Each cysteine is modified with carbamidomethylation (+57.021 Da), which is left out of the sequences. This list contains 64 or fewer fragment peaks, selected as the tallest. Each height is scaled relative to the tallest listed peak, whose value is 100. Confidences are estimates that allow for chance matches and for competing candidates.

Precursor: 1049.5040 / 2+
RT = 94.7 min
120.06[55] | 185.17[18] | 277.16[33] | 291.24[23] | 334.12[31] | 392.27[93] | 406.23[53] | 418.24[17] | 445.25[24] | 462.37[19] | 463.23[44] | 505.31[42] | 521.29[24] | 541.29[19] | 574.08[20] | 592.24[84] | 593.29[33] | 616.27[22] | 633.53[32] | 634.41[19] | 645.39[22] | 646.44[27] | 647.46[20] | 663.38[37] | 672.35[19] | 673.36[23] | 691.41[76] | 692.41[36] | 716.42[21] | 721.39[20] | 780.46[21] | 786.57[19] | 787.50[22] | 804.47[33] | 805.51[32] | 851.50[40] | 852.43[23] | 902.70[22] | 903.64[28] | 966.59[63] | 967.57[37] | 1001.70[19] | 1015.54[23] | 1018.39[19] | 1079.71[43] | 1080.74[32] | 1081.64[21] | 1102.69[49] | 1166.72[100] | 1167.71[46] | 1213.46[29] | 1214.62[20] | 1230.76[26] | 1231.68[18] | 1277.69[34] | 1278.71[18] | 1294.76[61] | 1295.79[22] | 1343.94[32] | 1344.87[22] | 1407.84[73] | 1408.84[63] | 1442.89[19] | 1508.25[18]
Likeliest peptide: ADFEEVLQSLDAM(ox)QITGSK (confidence 99%)
Formula: C89H144N22O34S
Matched intensity: 64%
Bonds covered: 14 of 18
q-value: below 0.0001
Protein: Myosin-B/C (O00936)
Residues: 340-358
Species: Toxoplasma gondii
Observed mass: 2096.993 Da
Assignments:
1166.72	y11
392.27	y4
592.24	b5
691.41	b6
1407.84	y13
966.59	y9
1408.84	y13 13C
1294.76	y12
120.06	F immonium
1167.71	y11 13C
463.23	b4
1079.71	y10
505.31	y5
851.50	y8
663.38	a6
967.57	y9 13C
692.41	b6 13C
804.47	b7
593.29	b5 13C
633.53	y6
1080.74	y10 13C
334.12	b3
1230.76	b11-NH3
445.25	b4-H2O
673.36	b6-H2O
291.24	y3
852.43	y8 13C
1295.79	y12 13C
787.50	b7-NH3
780.46	y7
786.57	b7-H2O
1231.68	b11-NH3 13C

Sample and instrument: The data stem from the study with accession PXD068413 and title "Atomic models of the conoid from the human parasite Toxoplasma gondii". The sample material stems from Toxoplasma gondii. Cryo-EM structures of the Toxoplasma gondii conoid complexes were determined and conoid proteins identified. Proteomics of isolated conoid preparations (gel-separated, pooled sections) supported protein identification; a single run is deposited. enzyme=trypsin. Acquisition was done on Orbitrap Eclipse. Fragment m/z values are accurate only to about 0.5.